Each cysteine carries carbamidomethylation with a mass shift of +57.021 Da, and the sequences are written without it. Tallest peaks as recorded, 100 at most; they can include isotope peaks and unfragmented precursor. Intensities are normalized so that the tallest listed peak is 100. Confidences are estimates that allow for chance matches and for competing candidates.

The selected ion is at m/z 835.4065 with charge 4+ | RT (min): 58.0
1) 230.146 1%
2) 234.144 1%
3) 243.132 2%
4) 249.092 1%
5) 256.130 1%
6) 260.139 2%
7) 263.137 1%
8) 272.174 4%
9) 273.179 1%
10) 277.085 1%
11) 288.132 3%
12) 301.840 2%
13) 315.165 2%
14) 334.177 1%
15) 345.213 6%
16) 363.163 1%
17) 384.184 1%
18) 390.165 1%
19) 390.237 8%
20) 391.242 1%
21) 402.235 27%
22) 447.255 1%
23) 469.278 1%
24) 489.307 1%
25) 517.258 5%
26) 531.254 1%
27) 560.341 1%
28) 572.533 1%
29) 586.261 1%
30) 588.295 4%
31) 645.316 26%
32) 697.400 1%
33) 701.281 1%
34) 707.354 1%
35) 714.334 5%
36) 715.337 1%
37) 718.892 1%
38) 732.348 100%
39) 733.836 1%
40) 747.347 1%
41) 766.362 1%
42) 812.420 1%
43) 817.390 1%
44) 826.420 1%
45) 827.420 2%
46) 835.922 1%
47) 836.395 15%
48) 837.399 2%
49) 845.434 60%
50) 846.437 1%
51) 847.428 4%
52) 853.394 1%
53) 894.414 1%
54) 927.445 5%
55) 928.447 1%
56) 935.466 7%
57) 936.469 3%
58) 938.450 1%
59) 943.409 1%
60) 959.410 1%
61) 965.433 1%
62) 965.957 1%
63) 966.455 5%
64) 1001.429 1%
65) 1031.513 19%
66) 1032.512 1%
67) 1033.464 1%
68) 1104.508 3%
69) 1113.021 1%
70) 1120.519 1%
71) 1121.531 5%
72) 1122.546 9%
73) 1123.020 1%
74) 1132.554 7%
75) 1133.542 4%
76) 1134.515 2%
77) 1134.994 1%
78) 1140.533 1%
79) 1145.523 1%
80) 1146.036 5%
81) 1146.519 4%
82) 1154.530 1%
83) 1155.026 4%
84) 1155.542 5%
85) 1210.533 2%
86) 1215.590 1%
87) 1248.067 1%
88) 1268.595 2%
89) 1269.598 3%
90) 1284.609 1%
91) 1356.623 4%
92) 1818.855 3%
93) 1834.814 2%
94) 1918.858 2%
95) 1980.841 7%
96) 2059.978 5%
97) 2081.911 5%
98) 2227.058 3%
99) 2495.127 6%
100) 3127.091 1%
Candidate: IIYVAHDDNKDKEFELEM(ox)TWISGADGPTK
Chance of being right: 0.99
Calculated monoisotopic mass: 3337.5813 Da | Matched intensity: 67% | Species: Sordaria macrospora
Ions assigned:
- 345.213: y3
- 402.235: y4
- 517.258: y5
- 588.295: y6
- 645.316: y7
- 732.348: y8
- 845.434: y9
- 1031.513: y10
- 1132.554: y11
- 390.237: b3
- 489.307: b4
- 560.341: b5
- 697.400: b6
- 812.420: b7
- 927.445: b8
- 1284.609: b11
- 965.957: b16²⁺
- 2059.978: b17
- 1154.530: b19²⁺
- 230.146: y2-H2O
- 714.334: y8-H2O
- 827.420: y9-H2O
- 1215.590: y12-CH4SO
- 1140.533: y20-H2O²⁺
- 1145.523: b19-H2O²⁺
- 1146.036: b19-NH3²⁺
- 243.132: int EL
- 256.130: int GPT
- 260.139: int TW-CO
- 263.137: int YV
- 277.085: int EM(ox)
- 288.132: int TW
- 334.177: int YVA
- 390.165: int LEM(ox)
- 447.255: int IYVA
- 391.242: b3 13C
- 715.337: y8-H2O 13C
- 846.437: y9 13C
- 928.447: b8 13C
- 1032.512: y10 13C

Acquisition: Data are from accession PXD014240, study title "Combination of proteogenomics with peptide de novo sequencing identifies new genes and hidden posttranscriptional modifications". Origin (species): Sordaria macrospora. Sample conditions: strain: R19027 (wild type); genotype: wild type; genome: PRJNA391581; material: mycelium; time: 7 days; medium: BMM liquid medium; method: trypsin digestion, pH 8. The protein sample was treated with trypsin for digestion.